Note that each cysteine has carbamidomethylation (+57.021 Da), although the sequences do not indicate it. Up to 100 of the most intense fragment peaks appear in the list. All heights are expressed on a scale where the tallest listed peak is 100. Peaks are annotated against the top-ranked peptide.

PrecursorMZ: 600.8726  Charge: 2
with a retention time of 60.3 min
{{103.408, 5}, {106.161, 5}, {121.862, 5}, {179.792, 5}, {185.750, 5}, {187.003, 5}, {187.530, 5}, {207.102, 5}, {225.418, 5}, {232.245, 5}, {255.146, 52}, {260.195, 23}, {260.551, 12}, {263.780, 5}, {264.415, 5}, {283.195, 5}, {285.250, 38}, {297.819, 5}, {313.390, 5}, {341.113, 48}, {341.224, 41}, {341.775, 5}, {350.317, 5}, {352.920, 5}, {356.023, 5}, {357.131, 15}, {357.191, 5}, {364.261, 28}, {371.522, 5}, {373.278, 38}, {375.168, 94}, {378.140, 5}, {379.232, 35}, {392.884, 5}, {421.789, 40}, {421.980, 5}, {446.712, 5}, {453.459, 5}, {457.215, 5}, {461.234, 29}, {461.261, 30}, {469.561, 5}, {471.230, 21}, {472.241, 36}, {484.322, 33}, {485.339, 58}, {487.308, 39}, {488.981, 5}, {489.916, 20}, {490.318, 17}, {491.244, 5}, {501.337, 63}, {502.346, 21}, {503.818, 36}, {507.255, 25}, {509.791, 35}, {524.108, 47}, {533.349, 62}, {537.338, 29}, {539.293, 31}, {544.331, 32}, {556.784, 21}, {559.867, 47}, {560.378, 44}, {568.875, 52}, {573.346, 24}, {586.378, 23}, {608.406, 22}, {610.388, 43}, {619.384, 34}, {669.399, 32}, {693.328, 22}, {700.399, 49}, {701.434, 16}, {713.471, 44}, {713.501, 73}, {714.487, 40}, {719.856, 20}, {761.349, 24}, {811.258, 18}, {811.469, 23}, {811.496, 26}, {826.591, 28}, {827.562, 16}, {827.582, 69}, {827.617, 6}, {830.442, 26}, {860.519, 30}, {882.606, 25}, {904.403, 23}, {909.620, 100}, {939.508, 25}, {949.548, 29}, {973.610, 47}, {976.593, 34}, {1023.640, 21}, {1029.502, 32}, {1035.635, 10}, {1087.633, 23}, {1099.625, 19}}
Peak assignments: 260.195 y2 +LK, 373.278 y3 +I, 501.337 y4 +Q, 713.501 y6 +LV, 973.610 y8 +M[Oxidation]I, 487.308 y8²⁺, 1087.633 y9 +N, 544.331 y9²⁺, 375.168 b3 +LNM[Oxidation], 700.399 b6 +ILV, 484.322 y4-NH3, 471.230 b4-NH3, 537.338 b5-CH4SO, 568.875 precursor-CH4SO²⁺
Top candidate: LNM[Oxidation]ILVQILK
Certainty: almost certain
Precursor mass error: -0.4 ppm; Share of listed intensity explained: 24%; Cleavages seen: 7 of 9; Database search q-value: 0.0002; Protein: Exportin-1 (XPO1, O14980); Measured neutral mass: 1199.731 Da

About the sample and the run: The analysed material came from Homo sapiens. Peptides were produced with trypsin as the protease.